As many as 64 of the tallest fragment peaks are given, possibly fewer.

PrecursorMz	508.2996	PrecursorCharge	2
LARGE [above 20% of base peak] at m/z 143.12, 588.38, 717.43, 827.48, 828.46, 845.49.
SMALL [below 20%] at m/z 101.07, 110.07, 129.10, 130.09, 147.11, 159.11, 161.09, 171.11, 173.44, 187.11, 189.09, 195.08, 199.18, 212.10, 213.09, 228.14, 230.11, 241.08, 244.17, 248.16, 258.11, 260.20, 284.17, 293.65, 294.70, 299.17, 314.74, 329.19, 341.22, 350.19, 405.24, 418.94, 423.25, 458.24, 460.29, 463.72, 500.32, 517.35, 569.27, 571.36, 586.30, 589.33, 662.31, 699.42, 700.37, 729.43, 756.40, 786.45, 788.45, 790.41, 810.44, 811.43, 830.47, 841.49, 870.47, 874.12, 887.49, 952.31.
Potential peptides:
  AVQEATRLK (99%)
Molecular formula: C43H78N14O14
Calculated monoisotopic mass: 1014.5822 Da
Matched intensity: 77%
Backbone bonds with an ion: 6 of 8
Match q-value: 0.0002
Organism: Homo sapiens
Peak assignments: y7 = 845.49 | y6 = 717.43 | y7-H2O = 827.48 | y7-NH3 = 828.46 | y5 = 588.38 | a2 = 143.12 | y4 = 517.35 | b2 = 171.11 | y1-H2O = 129.10 | y6-H2O = 699.42 | y1 = 147.11 | b7 = 756.40 | y7++ = 423.25 | b3 = 299.17 | y5++ = 294.70 | int(QE-CO) = 230.11 | int(QE) = 258.11 | y1-NH3 = 130.09 | int(EATR) = 458.24 | y4-NH3 = 500.32 | y5-NH3 = 571.36 | y2 = 260.20 | int(VQ) = 228.14 | int(ATR) = 329.19

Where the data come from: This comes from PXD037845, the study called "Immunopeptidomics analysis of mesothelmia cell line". This one is from Homo sapiens. The analysis was done without digesting the sample with a protease. Mass spectrometer used: Orbitrap Fusion.